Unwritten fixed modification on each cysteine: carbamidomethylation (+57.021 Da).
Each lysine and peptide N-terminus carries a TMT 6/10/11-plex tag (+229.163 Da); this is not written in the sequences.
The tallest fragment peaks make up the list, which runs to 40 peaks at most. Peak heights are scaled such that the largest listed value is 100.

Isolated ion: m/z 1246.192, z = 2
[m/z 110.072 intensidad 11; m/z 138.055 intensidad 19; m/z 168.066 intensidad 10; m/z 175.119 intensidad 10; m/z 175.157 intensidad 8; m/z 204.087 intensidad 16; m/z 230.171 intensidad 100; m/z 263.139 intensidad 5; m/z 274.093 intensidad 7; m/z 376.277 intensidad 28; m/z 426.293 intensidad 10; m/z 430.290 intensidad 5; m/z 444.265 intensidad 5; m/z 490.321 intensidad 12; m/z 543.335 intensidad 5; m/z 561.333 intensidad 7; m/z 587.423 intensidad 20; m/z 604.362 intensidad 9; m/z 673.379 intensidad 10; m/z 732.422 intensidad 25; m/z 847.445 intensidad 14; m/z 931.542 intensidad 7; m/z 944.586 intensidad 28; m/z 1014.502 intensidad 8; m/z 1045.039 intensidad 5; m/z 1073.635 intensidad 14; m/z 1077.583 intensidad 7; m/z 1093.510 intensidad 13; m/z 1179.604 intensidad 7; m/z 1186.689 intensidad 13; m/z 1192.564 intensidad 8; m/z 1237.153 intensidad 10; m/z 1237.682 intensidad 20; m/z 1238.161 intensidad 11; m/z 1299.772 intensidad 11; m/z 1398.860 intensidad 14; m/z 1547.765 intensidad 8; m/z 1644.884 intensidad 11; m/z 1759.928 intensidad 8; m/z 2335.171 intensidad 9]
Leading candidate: KLEDEILVMDDQNNK (near certain, 99%)
Formula: C99[13C]12H186N23[15N]3O35S; Protein match: Myosin-11 (MYH11, P35749); Protein positions: 982-996; Neutral mass: 2490.369 Da; Residues whose order the peaks leave open: L2-D4, M9-D10
Peak annotations:
m/z 230.17: whole tag
m/z 376.28: y1
m/z 944.59: b4
m/z 732.42: y4
m/z 1237.68: precursor-NH3++
m/z 587.42: b1
m/z 1398.86: b8
m/z 847.45: y5
m/z 1073.64: b5
m/z 1186.69: b6
m/z 1093.51: y7
m/z 490.32: y2
m/z 1299.77: b7
m/z 604.36: y3
m/z 1192.56: y8
m/z 1759.93: b11
m/z 1547.77: y11

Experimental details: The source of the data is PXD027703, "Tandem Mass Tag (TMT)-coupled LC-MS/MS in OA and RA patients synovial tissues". The sample was obtained from Homo sapiens. Experimental condition: run type: fraction series; material: synovial tissue; mixed groups: rheumatoid arthritis pools and osteoarthritis pools; extract: high pH reversed-phase peptide fraction. Digestion of the proteins employed trypsin. Tandem mass spectra were obtained on Q Exactive by means of HCD fragmentation.